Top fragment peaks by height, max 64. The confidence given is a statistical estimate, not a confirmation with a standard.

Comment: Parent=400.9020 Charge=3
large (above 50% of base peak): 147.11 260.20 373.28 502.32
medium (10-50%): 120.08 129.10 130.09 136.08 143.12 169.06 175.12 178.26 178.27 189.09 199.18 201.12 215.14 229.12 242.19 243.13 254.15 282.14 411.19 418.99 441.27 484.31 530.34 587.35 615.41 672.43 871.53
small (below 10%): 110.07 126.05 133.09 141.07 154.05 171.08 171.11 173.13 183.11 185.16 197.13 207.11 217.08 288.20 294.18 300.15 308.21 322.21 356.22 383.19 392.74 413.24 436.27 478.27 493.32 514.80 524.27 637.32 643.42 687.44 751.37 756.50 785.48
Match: SEIDLLNIRK, 98%
Modifications: none | Molecular formula: C52H93N15O17 | Theoretical neutral mass: 1199.6874 Da | Intensity explained: 24% | Bonds covered: 6 of 9 | Residues the ladder does not order: S1-E2, N7-R9
Fragment annotation: 147.11 y1, 530.34 y4, 643.42 y5, 322.21 y5++, 756.50 y6, 871.53 y7, 436.27 y7++, 217.08 b2, 129.10 y1-H2O, 130.09 y1-NH3, 189.09 a2

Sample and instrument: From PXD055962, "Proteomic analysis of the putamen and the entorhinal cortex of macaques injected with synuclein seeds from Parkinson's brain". Sample details: organism: Papio (baboon). The digest was prepared with trypsin. MS instrument: Orbitrap Fusion Lumos | fragmentation: HCD.